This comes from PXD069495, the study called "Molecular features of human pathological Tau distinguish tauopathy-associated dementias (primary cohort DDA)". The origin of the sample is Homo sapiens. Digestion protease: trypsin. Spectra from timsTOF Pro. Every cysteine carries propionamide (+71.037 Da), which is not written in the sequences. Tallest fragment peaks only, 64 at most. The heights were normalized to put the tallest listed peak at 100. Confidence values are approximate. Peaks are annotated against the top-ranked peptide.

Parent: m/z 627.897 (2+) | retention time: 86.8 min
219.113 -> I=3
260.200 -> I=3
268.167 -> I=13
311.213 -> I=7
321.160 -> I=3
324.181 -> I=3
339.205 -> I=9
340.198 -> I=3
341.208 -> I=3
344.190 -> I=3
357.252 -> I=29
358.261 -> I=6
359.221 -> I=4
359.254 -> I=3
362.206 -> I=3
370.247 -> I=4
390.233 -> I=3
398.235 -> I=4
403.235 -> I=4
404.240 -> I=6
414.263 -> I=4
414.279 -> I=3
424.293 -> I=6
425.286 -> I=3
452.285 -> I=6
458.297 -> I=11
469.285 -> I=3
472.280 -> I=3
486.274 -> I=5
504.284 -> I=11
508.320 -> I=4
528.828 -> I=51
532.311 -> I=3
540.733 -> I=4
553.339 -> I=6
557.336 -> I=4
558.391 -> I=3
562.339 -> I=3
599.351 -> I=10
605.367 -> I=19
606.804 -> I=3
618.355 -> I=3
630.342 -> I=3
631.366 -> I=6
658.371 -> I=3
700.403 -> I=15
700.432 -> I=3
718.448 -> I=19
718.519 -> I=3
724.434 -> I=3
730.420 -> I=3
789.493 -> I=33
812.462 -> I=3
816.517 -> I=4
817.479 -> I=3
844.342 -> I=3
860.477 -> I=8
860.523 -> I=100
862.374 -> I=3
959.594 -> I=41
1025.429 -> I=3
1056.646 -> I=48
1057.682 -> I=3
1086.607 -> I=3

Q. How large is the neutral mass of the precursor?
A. The value is 1253.779 Da, the product of (m/z − 1.00728) and 2.

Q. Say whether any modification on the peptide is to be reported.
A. Modifications to report: none.

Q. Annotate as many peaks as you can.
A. 260.20 [y2+]; 268.17 [int(PVA)]; 339.21 [int(PVAA)]; 357.25 [y3+]; 362.21 [int(LFT)]; 403.24 [int(AALF)]; 452.29 [int(PVAAL)]; 458.30 [y4+]; 528.83 [y10++]; 605.37 [y5+]; 700.43 [y6-H2O+]; 718.45 [y6+]; 789.49 [y7+]; 860.52 [y8+]; 959.59 [y9+]; 1056.65 [y10+]

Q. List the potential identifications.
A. VVPVAALFTPLK - 99%

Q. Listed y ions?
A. y2, y3, y4, y5, y6, y7, y8, y9 and y10.